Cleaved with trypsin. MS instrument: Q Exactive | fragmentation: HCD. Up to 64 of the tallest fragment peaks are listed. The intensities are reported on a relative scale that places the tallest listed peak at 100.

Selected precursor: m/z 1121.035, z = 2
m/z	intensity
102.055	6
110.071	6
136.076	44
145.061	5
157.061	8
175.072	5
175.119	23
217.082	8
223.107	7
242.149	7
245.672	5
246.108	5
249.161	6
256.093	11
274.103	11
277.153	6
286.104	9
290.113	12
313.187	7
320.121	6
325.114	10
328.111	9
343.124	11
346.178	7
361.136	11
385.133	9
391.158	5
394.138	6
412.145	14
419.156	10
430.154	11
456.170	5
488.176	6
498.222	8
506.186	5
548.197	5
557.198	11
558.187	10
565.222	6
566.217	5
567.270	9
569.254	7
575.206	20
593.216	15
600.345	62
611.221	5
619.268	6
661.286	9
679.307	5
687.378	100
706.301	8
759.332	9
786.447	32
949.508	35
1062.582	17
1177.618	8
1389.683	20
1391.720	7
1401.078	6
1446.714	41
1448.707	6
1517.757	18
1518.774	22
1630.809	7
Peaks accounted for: 175.119 y_1+ +R; 600.345 y_5+; 687.378 y_6+ +S; 786.447 y_7+ +V; 949.508 y_8+ +Y; 1062.582 y_9+ +I; 1177.618 y_10+ +D; 1389.683 y_12+ +PD; 1446.714 y_13+ +G; 1517.757 y_14+ +A; 175.072 b_2+ +SS; 361.136 b_4+ +EG; 611.221 b_6+ +SY; 157.061 b_2-H2O+; 286.104 b_3-H2O+; 343.124 b_4-H2O+; 430.154 b_5-H2O+; 593.216 b_6-H2O+; 706.301 b_7-H2O+; 145.061 int GS; 217.082 int SE; 242.149 int QI; 249.161 int YL-CO; 256.093 int SEG-H2O; 274.103 int SEG; 277.153 int YL; 328.111 int PDD; 385.133 int GPDD; 102.055 Imm-E; 136.076 Imm-Y
Matches:
  SSEGSYLAGPDDIYVSPSQIR (prob. 99%)
Chemical formula: C97H149N25O36; Calculated monoisotopic mass: 2240.0597 Da; Share of listed intensity explained: 67%; Bond coverage: 13 of 20; Observed mass: 2240.055 Da